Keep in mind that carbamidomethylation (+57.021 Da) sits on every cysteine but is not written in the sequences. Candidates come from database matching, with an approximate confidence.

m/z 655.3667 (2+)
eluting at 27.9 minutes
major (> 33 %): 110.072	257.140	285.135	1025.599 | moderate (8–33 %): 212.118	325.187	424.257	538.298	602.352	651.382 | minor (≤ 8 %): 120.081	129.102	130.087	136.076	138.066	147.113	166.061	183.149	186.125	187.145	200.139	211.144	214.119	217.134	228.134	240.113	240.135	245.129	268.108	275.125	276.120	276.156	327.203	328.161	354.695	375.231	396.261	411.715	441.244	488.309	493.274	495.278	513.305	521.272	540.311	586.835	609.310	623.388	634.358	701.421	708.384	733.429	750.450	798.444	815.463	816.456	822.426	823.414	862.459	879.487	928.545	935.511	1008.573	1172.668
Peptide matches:
  HFPINVNIVEK 99%
Modifications: none
Calculated mass: 1308.7190 Da
Share of listed intensity explained: 85%
Cleavages seen: 10 of 10
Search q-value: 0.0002
Cleavage: one end was not made by the enzyme
Order not shown by the fragments: none
Interpreted peaks: Imm-H (110.07), Imm-F (120.08), y1-18 (129.10), y1-17 (130.09), y1 (147.11), internal PI-28 (183.15), internal NV-28 (186.13), internal IN-28 (200.14), internal PI (211.14), internal NV (214.12), internal FP-28 (217.13), internal IN (228.13), internal FP (245.13), a2 (257.14), y2 (276.16), b2 (285.14), internal PIN (325.19), internal INV (327.20), internal NVN (328.16), b6^2 (354.70), b7^2 (411.72), internal PINV (424.26), internal INVN (441.24), y4 (488.31), y9^2 (513.31), internal PINVN (538.30), y10^2 (586.84), y5 (602.35), b5 (609.31), internal PINVNI (651.38), y6 (701.42), b6 (708.38), y7 (815.46), b7 (822.43), y8 (928.55), b8 (935.51), y9-17 (1008.57), y9 (1025.60), y10 (1172.67)

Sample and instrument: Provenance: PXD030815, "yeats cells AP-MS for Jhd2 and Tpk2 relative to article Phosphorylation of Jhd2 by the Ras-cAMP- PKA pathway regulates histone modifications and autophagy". Organism(s): Saccharomyces cerevisiae. The sample: material: affinity-purified protein complexes from cell lysate; medium: YPD rich medium; time: grown to OD600 1.0; extract: anti-FLAG or IgG bead affinity purification, on-bead trypsin digest. Digestion enzyme: trypsin. The peptide ions were fragmented by HCD; the mass spectrometer was Q Exactive HF.